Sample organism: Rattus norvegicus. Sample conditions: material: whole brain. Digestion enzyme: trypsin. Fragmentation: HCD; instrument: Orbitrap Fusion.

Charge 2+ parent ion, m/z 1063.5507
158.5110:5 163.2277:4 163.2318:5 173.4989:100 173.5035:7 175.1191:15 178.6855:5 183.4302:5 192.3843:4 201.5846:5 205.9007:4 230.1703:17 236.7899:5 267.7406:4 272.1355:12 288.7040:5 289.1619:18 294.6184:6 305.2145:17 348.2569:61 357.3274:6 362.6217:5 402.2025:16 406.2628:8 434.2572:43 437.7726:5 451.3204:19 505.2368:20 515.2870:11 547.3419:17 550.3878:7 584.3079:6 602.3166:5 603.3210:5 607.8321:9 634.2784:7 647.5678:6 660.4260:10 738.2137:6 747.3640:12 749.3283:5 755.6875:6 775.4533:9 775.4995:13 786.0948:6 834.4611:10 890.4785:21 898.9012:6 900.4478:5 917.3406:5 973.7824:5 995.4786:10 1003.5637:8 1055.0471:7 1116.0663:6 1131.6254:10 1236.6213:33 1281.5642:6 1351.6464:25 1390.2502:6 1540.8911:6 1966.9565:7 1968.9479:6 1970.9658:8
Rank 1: (tmtpro)-ELLDDLQTFLESENR
How sure: confident
Calculated mass: 2125.0864 Da | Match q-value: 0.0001 | Organism: Rattus norvegicus | Neutral mass: 2125.087 Da | Order not fixed by the main ion series: T8-F9, S12-E13
Peak annotations:
175.1191 → y1
272.1355 → y2-NH3
289.1619 → y2
305.2145 → cleaved tag
406.2628 → a1
434.2572 → b1
505.2368 → y4
547.3419 → b2
634.2784 → y5
660.4260 → b3
747.3640 → y6
775.4533 → b4
890.4785 → b5
995.4786 → y8
1003.5637 → b6
1055.0471 → precursor-NH3++
1131.6254 → b7
1236.6213 → y10
1351.6464 → y11